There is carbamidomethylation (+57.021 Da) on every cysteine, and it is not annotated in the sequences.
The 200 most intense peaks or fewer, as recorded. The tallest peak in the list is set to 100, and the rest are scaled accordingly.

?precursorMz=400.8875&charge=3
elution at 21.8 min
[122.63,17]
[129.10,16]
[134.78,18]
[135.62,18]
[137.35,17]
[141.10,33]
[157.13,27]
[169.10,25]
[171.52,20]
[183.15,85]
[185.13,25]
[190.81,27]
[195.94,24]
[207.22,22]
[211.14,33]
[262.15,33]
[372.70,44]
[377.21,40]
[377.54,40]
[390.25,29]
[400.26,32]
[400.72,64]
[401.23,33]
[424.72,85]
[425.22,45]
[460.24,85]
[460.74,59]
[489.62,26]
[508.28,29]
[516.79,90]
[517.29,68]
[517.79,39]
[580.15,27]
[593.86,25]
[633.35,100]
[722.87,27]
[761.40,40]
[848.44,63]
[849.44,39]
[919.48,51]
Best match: APLASQGWKSR [near certain, 99%]
Formula: C53H85N17O15 | Calculated mass: 1199.6411 Da | Matched intensity: 73% | Bond coverage: 8 of 10 | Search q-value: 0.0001 | Protein: Probable ATP-dependent RNA helicase DDX28 (DDX28, Q9NUL7) | Location: 90-100 | Measured neutral mass: 1199.641 Da | Order taken from the database: G7-W8, S10-R11
Peak identities: 141.10: a2 | 157.13: internal LA-CO | 169.10: b2 | 183.15: internal PL-CO | 185.13: internal LA | 211.14: internal PL | 262.15: y2 | 372.70: y6-NH3 2+ | 377.21: y10 3+ | 377.54: y10 3+ M+1 | 390.25: y3 | 424.72: y7 2+ | 425.22: y7 2+ M+1 | 460.24: y8 2+ | 460.74: y8 2+ M+1 | 516.79: y9 2+ | 517.29: y9 2+ M+1 | 517.79: y9 2+ M+2 | 633.35: y5 | 761.40: y6 | 848.44: y7 | 849.44: y7 M+1 | 919.48: y8

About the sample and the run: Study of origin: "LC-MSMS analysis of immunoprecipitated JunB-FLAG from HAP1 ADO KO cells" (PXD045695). Origin (species): Homo sapiens. Sample details: strain: HAP1; material: cells; genotype: ADO knockout, transfected with JUNB-FLAG plasmid; health: chronic myelogenous leukemia derived cell line; treatment: non-targeting control siRNA; dose: 25 nM siRNA; medium: IMDM; extract: JUNB-FLAG immunoprecipitation (Flag-Trap), Arg-C digest. Acquisition: HCD on Orbitrap Eclipse.